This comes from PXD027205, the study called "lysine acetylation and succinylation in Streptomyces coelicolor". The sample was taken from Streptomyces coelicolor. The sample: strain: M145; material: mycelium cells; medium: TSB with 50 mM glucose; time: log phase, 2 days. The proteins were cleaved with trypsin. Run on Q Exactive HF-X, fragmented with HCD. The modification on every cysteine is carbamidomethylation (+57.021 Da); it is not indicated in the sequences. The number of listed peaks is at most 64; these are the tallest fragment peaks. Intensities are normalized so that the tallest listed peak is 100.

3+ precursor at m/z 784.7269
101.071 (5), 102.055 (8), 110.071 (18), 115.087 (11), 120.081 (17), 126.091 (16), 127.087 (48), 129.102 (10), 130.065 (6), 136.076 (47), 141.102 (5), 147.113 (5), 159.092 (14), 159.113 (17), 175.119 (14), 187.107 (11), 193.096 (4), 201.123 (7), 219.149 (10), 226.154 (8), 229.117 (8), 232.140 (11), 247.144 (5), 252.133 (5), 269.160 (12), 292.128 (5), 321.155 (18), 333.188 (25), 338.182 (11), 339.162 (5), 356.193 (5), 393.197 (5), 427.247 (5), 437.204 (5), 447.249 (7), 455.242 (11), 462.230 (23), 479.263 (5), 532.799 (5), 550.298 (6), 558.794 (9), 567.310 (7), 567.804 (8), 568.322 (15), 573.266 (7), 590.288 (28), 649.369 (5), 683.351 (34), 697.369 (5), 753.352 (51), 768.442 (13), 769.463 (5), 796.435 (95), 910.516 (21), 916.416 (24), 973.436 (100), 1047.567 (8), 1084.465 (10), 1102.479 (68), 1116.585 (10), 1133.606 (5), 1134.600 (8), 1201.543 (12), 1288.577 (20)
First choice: FVAHLDLPK(+43.01)SVEGYYQETGR [0.90]
PTMs: carbamylation on K9
Calculated monoisotopic mass: 2351.1546 Da
Intensity explained: 78%
Protein match: DNA helicase RecQ (SCO4577, Q9XAR9)
Location: 318-337
Observed mass: 2351.159 Da
Residues the ladder does not order: F1-V2, A3-H4
Interpreted peaks: {"175.12": "y1", "232.14": "y2", "333.19": "y3", "462.23": "y4", "590.29": "y5", "753.35": "y6", "916.42": "y7", "973.44": "y8", "1102.48": "y9", "1201.54": "y10", "1288.58": "y11", "247.14": "b2", "455.24": "b4", "568.32": "b5", "683.35": "b6", "796.44": "b7", "447.25": "b8++", "532.80": "b9++", "573.27": "y5-NH3", "1084.47": "y9-H2O", "1047.57": "b9-NH3", "1133.61": "b10-H2O", "1134.60": "b10-NH3", "567.31": "b10-H2O++", "567.80": "b10-NH3++", "219.15": "a2", "427.25": "a4", "768.44": "a7", "159.11": "internal SV-CO", "187.11": "internal SV", "201.12": "internal LD-CO", "229.12": "internal LD", "269.16": "internal PK(+43.01)", "292.13": "internal YQ", "338.18": "internal PK(+43.01)S-H2O", "356.19": "internal PK(+43.01)S", "479.26": "internal HLDL", "101.07": "imm. Q", "102.06": "imm. E", "110.07": "imm. H", "120.08": "imm. F", "136.08": "imm. Y"}